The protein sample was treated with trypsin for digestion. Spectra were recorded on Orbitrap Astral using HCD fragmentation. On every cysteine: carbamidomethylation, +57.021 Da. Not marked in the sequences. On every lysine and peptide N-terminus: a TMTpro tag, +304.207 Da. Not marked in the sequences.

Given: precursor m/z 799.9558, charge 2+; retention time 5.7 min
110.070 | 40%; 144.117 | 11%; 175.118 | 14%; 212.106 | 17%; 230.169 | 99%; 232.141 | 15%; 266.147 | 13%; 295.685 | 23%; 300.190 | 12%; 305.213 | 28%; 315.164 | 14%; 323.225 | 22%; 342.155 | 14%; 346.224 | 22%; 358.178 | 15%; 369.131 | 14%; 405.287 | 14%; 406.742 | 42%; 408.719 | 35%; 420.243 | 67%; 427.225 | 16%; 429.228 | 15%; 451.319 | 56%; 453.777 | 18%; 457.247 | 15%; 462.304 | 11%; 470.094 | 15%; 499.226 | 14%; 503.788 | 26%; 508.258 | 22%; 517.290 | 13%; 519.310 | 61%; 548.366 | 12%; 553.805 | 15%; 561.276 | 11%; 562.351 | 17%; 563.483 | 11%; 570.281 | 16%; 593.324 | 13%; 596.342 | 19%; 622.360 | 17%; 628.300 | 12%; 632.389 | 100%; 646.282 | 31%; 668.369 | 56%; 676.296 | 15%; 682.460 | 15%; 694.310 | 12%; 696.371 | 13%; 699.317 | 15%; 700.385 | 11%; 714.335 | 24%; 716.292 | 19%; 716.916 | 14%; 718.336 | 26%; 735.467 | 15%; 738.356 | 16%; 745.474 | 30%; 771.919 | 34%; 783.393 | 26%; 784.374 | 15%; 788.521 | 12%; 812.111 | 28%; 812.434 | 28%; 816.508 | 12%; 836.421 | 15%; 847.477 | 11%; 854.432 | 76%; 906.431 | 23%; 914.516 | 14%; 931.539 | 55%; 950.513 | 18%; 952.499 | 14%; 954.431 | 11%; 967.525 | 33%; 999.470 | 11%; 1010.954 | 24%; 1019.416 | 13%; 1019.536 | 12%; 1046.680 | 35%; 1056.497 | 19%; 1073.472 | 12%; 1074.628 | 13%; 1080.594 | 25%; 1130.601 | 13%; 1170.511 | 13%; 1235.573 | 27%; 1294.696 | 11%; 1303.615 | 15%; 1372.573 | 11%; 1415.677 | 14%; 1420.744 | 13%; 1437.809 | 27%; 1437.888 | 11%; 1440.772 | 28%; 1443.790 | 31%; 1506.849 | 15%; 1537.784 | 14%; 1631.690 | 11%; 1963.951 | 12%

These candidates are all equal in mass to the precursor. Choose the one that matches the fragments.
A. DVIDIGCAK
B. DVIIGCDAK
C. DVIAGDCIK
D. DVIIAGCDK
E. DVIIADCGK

Chosen: E (DVIIADCGK).

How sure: near certain
Peak labels: y1 451.319, y3 668.369, y4 783.393, y5 854.432, y6 967.525, y7 1080.594, b1 420.243, b2 519.310, b3 632.389, b4 745.474, b5 816.508, b6 931.539, y5-H2O 836.421, a5 788.521, whole tag 305.213